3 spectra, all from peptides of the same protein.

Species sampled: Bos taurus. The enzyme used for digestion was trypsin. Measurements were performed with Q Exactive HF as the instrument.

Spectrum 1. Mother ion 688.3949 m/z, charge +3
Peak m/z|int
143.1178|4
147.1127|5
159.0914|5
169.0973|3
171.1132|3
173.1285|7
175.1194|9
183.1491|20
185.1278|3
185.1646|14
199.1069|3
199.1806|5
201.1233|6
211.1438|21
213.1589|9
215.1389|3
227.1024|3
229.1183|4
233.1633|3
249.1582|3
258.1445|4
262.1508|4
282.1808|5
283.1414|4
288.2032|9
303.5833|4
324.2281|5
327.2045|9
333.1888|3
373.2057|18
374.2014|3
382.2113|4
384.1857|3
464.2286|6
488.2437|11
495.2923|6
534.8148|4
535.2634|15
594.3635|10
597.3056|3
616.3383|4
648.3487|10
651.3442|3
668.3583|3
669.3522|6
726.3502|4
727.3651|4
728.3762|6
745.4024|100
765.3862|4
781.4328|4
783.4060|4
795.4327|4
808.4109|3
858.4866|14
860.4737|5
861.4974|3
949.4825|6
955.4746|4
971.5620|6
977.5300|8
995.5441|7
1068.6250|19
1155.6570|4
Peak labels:
  175.12 y1
  333.19 y3
  464.23 y4
  535.26 y5
  648.35 y6
  745.40 y7
  373.21 y7^2
  858.49 y8
  971.56 y9
  1068.63 y10
  534.81 y10^2
  1155.66 y11
  213.16 b2
  327.20 b3
  495.29 b5
  594.36 b6
  795.43 b9
  995.54 b11
  728.38 y7-17
  860.47 y18-17^2
  977.53 b11-18
  185.16 a2
  143.12 internal AV-28
  169.10 internal PA
  171.11 internal AV
  173.13 internal LS-28
  183.15 internal PL-28
  185.13 internal LA
  201.12 internal LS
  211.14 internal PL
  258.14 internal SGL
  282.18 internal PLA
  283.14 internal NPA
  324.23 internal PLL
  382.21 internal NPAV
Best match: VINPAVGSGLSPLLPLAMSAR (0.99)

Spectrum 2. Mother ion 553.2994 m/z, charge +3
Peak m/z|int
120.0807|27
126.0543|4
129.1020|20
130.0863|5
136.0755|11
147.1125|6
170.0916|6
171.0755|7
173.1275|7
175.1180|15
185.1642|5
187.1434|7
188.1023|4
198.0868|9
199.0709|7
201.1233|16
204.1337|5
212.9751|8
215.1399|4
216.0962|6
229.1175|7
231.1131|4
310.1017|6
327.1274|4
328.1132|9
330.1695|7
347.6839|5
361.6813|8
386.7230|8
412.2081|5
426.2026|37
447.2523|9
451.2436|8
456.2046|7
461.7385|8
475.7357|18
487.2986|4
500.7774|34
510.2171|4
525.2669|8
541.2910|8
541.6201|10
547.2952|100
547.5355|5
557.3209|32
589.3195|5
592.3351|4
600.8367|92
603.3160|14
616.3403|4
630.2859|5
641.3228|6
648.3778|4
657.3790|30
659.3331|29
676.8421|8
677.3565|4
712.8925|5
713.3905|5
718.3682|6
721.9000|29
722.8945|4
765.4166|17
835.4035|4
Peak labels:
  175.12 y1
  487.30 y4
  616.34 y5
  386.72 y6^2
  451.24 y7^2
  500.78 y8^2
  557.32 y9^2
  600.84 y10^2
  657.38 y11^2
  721.90 y12^2
  765.42 y13^2
  216.10 b2
  648.38 y11-18^2
  712.89 y12-18^2
  713.39 y12-17^2
  198.09 b2-18
  199.07 b2-17
  327.13 b3-18
  328.11 b3-17
  676.84 b12-18^2
  188.10 a2
  547.30 precursor-18^3
  173.13 internal LS-28
  201.12 internal LS
  229.12 internal VE
Best match: QSELSIVEREQALR (0.99)

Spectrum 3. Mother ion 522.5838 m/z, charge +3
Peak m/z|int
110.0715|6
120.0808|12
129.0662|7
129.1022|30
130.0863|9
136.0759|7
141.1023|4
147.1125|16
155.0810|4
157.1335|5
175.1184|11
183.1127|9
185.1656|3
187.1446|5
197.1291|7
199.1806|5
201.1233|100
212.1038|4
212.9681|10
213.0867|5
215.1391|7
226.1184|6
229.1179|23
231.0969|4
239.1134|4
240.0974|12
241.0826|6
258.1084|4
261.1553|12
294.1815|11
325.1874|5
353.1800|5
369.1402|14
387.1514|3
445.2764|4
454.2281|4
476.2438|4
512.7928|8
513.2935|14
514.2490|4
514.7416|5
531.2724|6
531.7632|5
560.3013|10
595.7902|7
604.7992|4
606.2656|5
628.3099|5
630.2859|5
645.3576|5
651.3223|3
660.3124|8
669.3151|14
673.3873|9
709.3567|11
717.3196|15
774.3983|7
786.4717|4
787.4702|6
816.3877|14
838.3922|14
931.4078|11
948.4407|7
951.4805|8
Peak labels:
  147.11 y1
  709.36 y6
  838.39 y7
  951.48 y8
  476.24 y8^2
  604.80 y10^2
  669.32 y11^2
  229.12 b2
  129.10 y1-18
  130.09 y1-17
  645.36 y6-64
  774.40 y7-64
  531.27 y9-18^2
  531.76 y9-17^2
  595.79 y10-18^2
  660.31 y11-18^2
  201.12 a2
  369.14 internal EEQ-18
  387.15 internal EEQ
Best match: DLEEQIETEM(ox)GKK (0.99)
Probably mixed in: QQIIDAINK [z=2] - y2 261.16, y4 445.28, y5 560.30, y6 673.39, y7 786.47

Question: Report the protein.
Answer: Coiled-coil domain-containing protein 22 (CCDC22, Q1RMI8).

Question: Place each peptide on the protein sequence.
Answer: VINPAVGSGLSPLLPLAMSAR (44-64), QSELSIVEREQALR (371-384), DLEEQIETEMGKK (554-566).

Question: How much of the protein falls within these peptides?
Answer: 8%, that is 48 of 595 residues.